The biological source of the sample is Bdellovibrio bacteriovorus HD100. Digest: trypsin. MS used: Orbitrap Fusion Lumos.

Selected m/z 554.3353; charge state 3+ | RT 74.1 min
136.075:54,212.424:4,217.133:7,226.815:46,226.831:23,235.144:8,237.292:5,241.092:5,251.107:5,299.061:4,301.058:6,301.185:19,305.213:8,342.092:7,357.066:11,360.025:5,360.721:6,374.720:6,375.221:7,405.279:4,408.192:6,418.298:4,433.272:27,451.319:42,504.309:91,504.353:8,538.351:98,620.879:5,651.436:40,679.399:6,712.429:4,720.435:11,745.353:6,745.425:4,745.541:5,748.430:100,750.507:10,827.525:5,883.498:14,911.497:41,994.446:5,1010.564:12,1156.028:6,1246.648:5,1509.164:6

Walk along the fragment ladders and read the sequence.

Neutral mass 1659.984 Da (precursor m/z 554.3353, 3+).

With water plus a proton (19.018) as the starting point, the y ladder from the C-terminus reads:
y1 451.319: +432.301 = K(+304.21)
y2 538.351: +87.032 = S
y3 651.436: +113.085 = L/I
y4 750.507: +99.071 = V
Between the last y ion and the whole peptide (MH+): 910.48 = a stretch of undetermined residues

Reading the b ions from the N-terminus, with a proton (1.007) as the start:
b1 433.272: +432.265 = Q with the terminal +304.21
b2 504.309: +71.037 = A
b4 748.430: +244.121 = a gap that fits F + P, or L/I + M (order open)
b5 911.497: +163.067 = Y
b6 1010.564: +99.067 = V
From the last b ion to the whole peptide (MH+, less water): 632.42 = a stretch of undetermined residues

The steps fix [+304.2071]-QA[244.121 Da]YVLSK[+304.2071], where a mass stands for residues that they leave open. Read L as L or I.

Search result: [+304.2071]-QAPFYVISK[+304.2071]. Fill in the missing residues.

PF accounts for the 244.121 gap (calc. 244.121).
Whole peptide: calculated 1659.985 Da, measured 1659.984.

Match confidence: confident, 99%
Matched peaks: b4 at 748.430 | y2 at 538.351 | b2 at 504.309 | Y immonium at 136.075 | y1 at 451.319 | b5 at 911.497 | y3 at 651.436 | b1 at 433.272 | a5 at 883.498 | b6 at 1010.564 | a4 at 720.435 | y4 at 750.507 | cleaved tag at 305.213 | internal PFY at 408.192 | a1 at 405.279